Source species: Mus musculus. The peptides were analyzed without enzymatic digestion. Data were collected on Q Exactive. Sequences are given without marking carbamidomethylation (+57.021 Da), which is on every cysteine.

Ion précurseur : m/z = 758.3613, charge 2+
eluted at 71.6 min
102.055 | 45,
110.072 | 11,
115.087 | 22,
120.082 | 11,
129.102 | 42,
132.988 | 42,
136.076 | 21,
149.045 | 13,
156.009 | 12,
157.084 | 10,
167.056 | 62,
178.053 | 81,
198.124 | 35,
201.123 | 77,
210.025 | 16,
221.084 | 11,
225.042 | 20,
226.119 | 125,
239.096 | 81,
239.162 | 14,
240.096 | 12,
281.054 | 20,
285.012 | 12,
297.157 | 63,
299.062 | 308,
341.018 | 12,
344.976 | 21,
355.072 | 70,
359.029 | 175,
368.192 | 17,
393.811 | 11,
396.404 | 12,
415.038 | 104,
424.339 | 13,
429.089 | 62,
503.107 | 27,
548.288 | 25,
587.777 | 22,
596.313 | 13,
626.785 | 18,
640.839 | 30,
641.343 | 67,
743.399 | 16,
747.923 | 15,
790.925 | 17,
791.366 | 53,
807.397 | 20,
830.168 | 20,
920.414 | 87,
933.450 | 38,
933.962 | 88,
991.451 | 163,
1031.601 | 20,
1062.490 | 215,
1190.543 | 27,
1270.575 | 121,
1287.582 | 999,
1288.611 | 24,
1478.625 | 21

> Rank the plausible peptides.
1. DLPQAAEQDEMRL - confident

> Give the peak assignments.
ion	m/z
Imm-E	102.055
internal-PQ-CO	198.124
a2	201.123
internal-PQ	226.119
internal-PQA	297.157
internal-PQAA	368.192
y4	548.288
b6	596.313
y6	791.366
y7	920.414
y8	991.451
y9	1062.490
y10	1190.543
y11-NH3	1270.575
y11	1287.582

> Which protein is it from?
Somatostatin (Sst, P60041), residues 72 to 84.

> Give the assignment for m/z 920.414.
You are looking at y7 at m/z 920.414, which corresponds to the last 7 residues (EQDEMRL), charge 1+.

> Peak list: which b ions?
b6.